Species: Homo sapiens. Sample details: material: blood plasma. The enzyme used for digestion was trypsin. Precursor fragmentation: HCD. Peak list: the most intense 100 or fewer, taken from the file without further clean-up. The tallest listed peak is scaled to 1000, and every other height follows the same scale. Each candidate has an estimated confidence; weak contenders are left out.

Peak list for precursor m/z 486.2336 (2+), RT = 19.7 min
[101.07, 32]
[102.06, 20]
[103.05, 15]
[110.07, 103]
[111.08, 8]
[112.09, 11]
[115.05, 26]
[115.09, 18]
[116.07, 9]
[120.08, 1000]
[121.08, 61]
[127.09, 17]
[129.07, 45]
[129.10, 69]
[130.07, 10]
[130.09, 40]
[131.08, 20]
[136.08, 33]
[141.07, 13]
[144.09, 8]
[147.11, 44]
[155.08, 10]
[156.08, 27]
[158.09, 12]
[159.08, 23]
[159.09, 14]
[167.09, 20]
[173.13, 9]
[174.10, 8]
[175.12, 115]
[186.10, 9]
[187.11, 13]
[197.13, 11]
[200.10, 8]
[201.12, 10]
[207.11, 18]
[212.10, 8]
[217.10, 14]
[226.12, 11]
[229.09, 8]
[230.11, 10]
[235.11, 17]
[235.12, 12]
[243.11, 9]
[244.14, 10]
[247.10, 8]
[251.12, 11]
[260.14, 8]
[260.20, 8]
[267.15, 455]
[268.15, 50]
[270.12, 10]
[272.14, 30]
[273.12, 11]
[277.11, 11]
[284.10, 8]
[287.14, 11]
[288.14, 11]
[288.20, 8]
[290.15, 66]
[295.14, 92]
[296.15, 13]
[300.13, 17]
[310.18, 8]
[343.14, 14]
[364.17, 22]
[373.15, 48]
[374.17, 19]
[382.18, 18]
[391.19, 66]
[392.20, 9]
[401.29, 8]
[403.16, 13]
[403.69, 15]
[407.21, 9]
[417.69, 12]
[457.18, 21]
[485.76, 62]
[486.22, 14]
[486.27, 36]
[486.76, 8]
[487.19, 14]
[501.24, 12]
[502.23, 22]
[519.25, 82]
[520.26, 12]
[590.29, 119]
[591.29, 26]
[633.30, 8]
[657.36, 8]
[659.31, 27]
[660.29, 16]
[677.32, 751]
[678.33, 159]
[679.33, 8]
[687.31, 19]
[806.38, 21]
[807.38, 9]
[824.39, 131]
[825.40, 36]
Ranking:
1. FFSAQTN[+0.9840]R, 0.99
Elemental formula: C43H62N12O14
Calculated mass: 970.4508 Da
Intensity explained: 78%
Protein match: Kallistatin (SERPINA4, P29622)
Protein positions: 387-394
Species: Homo sapiens
Observed mass: 970.453 Da
Order taken from the database: none
Peak identities: 101.07 -> imm. Q, 112.09 -> imm. R-NH3, 120.08 -> imm. F, 121.08 -> imm. F isotope, 131.08 -> internal SA-CO, 141.07 -> internal SA-H2O, 158.09 -> y1-NH3, 159.08 -> internal SA, 175.12 -> y1, 200.10 -> internal AQ, 207.11 -> internal FS-CO, 212.10 -> internal QT-H2O, 217.10 -> internal FS-H2O, 230.11 -> internal QT, 235.11 -> internal FS, 251.12 -> y4-H2O(2+), 267.15 -> a2, 268.15 -> a2 isotope, 272.14 -> y2-H2O, 273.12 -> y2-NH3, 287.14 -> y5-NH3(2+), 290.15 -> y2, 295.14 -> b2, 296.15 -> b2 isotope, 364.17 -> b3-H2O, 374.17 -> y3-NH3, 382.18 -> b3, 391.19 -> y3, 392.20 -> y3 isotope, 403.69 -> y7-H2O(2+), 501.24 -> y4-H2O, 502.23 -> y4-NH3, 519.25 -> y4, 520.26 -> y4 isotope, 590.29 -> y5, 591.29 -> y5 isotope, 659.31 -> y6-H2O, 660.29 -> y6-NH3, 677.32 -> y6, 678.33 -> y6 isotope, 679.33 -> y6 2nd isotope, 806.38 -> y7-H2O, 807.38 -> y7-H2O isotope, 824.39 -> y7, 825.40 -> y7 isotope